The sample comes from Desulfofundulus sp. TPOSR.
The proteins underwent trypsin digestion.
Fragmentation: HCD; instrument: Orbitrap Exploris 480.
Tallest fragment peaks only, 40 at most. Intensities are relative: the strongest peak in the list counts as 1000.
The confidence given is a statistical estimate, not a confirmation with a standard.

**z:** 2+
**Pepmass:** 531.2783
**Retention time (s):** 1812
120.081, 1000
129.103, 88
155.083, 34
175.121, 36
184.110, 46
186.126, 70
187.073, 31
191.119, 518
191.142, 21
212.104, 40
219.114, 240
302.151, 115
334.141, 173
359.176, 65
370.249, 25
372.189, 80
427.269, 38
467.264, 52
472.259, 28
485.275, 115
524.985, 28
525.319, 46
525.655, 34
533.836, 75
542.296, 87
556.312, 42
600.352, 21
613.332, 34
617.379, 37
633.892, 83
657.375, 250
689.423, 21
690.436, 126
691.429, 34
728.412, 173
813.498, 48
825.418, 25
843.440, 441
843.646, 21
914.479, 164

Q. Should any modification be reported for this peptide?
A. None to report.

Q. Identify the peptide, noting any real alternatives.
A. FADAGKIGPW [firm, 99%]

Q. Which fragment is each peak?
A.
- imm F, 120.081
- a2+, 191.119
- y8+, 843.440
- y6+, 657.375
- b2+, 219.114
- b3+, 334.141
- y7+, 728.412
- y9+, 914.479
- y2+, 302.151
- b8-NH3++, 372.189
- internal GK, 186.126
- y3+, 359.176
- internal GP, 155.083
- internal AD, 187.073
- y4+, 472.259
- internal AGKI, 370.249
- y5+, 600.352

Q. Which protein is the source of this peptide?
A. S-layer homology domain-containing protein (SAMN02745219_03213, A0A1M6LQ64, Desulfofundulus thermosubterraneus), residues 744 to 753.

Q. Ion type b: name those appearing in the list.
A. b2 and b3.